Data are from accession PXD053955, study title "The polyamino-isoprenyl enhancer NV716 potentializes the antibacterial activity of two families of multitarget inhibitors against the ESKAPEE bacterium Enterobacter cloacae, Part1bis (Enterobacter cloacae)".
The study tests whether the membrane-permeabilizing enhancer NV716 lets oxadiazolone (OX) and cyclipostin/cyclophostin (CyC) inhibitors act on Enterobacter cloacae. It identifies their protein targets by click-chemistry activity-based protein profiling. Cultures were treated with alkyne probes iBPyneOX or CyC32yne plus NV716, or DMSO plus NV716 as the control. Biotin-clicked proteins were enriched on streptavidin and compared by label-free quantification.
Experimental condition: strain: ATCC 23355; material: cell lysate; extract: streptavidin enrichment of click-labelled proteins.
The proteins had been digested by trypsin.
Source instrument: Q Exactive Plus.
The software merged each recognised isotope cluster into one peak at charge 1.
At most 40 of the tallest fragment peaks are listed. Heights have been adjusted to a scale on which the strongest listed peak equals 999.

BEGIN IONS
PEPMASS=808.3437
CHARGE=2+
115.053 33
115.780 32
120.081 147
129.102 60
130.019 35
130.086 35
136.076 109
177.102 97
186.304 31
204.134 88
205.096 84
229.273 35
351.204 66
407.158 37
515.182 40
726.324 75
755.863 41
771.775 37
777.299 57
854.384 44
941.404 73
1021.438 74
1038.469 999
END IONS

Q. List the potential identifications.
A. GFDSGNPSQC[Carbamidomethyl]NTFGK - 0.99

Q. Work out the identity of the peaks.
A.
y9	1038.469
imm. F	120.081
a2	177.102
y2	204.134
b2	205.096
y6	726.324
y9-NH3	1021.438
y8	941.404
y3	351.204
y1-H2O	129.102
y7	854.384
b4	407.158
y1-NH3	130.086

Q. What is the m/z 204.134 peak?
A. At m/z 204.134: y2, corresponding to the last 2 residues (GK), charge 1+.

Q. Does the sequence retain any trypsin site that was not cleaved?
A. Missed cleavages: none.

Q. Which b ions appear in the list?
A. b2 and b4.

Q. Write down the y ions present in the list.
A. y2, y3, y6, y7, y8 and y9.